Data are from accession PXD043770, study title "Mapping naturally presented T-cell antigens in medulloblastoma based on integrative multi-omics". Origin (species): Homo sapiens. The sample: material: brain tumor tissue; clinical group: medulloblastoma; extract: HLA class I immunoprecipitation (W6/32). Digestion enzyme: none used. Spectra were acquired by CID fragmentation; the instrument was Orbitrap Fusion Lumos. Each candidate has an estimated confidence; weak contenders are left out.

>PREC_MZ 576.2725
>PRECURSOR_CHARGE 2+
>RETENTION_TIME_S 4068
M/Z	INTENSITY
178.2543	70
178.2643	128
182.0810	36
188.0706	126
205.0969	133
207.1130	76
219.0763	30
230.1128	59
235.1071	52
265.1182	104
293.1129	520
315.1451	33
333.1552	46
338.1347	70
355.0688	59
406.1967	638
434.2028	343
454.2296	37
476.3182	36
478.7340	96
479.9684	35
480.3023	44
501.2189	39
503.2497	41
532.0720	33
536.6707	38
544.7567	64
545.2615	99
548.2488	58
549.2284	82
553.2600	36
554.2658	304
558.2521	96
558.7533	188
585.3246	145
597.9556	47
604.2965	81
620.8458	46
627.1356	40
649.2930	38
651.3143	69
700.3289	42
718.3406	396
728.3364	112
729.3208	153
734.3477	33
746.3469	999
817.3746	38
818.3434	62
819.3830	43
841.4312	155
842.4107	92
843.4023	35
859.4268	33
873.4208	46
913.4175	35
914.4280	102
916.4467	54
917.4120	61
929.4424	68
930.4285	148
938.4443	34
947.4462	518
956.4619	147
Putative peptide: YELPTNTQW - 99%
Elemental formula: C53H74N12O17
Calculated monoisotopic mass: 1150.5295 Da
Matched intensity: 59%
Backbone bonds with an ion: 7 of 8
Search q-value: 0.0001
Protein: Protein transport protein Sec31A (SEC31A, O94979)
Protein positions: 297-305
Protein's organism: Homo sapiens
Precursor neutral mass: 1150.530 Da
Order not shown by the fragments: Y1-E2
Labelled peaks: {"y1": 205.0969, "internal-TQ": 230.1128, "a2": 265.1182, "b2": 293.1129, "y2-H2O": 315.1451, "y2": 333.1552, "b3": 406.1967, "y3": 434.2028, "b4": 503.2497, "y4": 548.2488, "b5": 604.2965, "y5": 649.2930, "b6-H2O": 700.3289, "b6": 718.3406, "y6-H2O": 728.3364, "y6-NH3": 729.3208, "y6": 746.3469, "b7": 819.3830, "y7-NH3": 842.4107, "y7": 859.4268, "b8-H2O": 929.4424, "b8": 947.4462}